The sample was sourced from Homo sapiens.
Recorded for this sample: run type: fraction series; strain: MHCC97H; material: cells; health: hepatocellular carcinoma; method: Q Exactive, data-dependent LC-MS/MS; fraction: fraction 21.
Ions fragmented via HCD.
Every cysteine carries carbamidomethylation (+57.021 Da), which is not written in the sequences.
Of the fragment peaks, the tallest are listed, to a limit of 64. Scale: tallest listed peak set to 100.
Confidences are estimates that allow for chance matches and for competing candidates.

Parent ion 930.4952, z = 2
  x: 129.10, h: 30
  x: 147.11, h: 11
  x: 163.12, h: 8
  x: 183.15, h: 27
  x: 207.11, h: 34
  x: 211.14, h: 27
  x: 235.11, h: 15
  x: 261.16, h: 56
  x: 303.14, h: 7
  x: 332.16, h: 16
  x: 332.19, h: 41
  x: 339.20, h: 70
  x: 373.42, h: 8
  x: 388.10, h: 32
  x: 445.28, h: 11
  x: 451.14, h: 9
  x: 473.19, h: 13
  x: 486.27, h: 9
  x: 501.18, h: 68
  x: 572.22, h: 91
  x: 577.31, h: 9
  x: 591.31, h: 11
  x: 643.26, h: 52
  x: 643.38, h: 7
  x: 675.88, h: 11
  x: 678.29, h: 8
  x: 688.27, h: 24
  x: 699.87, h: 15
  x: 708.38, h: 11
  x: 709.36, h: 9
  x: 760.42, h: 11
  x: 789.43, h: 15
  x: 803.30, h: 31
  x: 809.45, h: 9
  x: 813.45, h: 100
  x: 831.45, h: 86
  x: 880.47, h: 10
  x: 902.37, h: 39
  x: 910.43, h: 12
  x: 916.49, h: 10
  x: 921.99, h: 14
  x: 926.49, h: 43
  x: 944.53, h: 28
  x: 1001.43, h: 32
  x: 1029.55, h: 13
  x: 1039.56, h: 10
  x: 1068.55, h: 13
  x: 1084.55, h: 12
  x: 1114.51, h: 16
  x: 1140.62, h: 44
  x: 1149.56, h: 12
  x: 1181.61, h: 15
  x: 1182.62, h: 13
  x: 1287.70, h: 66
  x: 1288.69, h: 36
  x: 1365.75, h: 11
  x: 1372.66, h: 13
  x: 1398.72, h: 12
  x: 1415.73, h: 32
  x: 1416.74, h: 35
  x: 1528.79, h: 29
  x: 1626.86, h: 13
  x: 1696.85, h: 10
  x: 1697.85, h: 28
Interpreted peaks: y1 +K (147.11) | y2 +N (261.16) | y3 +A (332.19) | y4 +L (445.28) | y7 +CAL (789.43) | y8 +H (926.49) | y9 +L (1039.56) | y10 +T (1140.62) | y11 +F (1287.70) | y12^2+ +Q (708.38) | y14^2+ +PL (813.45) | b2 +SF (235.11) | b3 +P (332.16) | b12 (1415.73) | b13 +L (1528.79) | y1-H2O (129.10) | y12-NH3 (1398.72) | y12-NH3^2+ (699.87) | b8-H2O (916.49) | b15-NH3 (1696.85) | a2 (207.11) | p-NH3^2+ (921.99) | int. PLQ (339.20) | int. FPLQ (486.27) | b12 isotope (1416.74)
Peptide call: SFPLQFTLHCALLANK
Conf.: high
Mods: only the fixed ones | Chemical formula: C86H134N22O22S | Theoretical neutral mass: 1858.9764 Da | Explained intensity: 46% | Backbone bonds with an ion: 12 of 15 | Neutral mass: 1858.976 Da | Order not fixed by the main ion series: S1-F2, C10-L12